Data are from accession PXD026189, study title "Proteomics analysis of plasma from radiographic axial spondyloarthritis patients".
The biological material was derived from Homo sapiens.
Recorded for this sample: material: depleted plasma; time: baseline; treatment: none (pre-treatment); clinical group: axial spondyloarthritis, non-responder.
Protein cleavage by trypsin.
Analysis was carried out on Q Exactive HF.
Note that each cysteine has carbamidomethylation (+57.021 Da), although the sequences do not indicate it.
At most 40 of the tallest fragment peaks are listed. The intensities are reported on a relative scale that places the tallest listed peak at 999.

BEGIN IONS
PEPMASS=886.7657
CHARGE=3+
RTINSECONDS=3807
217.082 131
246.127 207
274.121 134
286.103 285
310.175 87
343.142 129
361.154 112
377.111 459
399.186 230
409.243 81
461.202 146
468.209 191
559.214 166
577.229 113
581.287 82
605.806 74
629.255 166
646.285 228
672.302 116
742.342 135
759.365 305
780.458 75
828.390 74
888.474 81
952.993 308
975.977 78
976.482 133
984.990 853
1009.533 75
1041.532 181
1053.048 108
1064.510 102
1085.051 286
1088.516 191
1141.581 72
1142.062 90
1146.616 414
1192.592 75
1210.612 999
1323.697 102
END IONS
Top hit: TDCLSLPSFENAIPM(+15.99)GEKKDVYK
Conf.: strong, 90%
PTMs: oxidation on M15
Theoretical neutral mass: 2657.2717 Da
Matched intensity: 75%
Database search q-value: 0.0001
Taxon: Homo sapiens
Neutral mass: 2657.275 Da
Residues whose order the peaks leave open: T1-D2, P7-A12, P14-E17, K18-D20, Y22-K23
Peak labels: {"310.175": "y2", "409.243": "y3", "780.458": "y6", "1210.612": "y10", "605.806": "y10++", "1323.697": "y11", "984.990": "y17++", "1041.532": "y18++", "1085.051": "y19++", "1141.581": "y20++", "217.082": "b2", "377.111": "b3", "577.229": "b5", "1146.616": "y10-CH4SO", "1192.592": "y10-H2O", "952.993": "y17-CH4SO++", "975.977": "y17-H2O++", "976.482": "y17-NH3++", "1009.533": "y18-CH4SO++", "1053.048": "y19-CH4SO++", "559.214": "b5-H2O", "672.302": "b6-H2O", "246.127": "internal-CL-CO", "274.121": "internal-CL", "343.142": "internal-CLS-H2O", "361.154": "internal-CLS", "461.202": "internal-PSFE", "646.285": "internal-PSFENA"}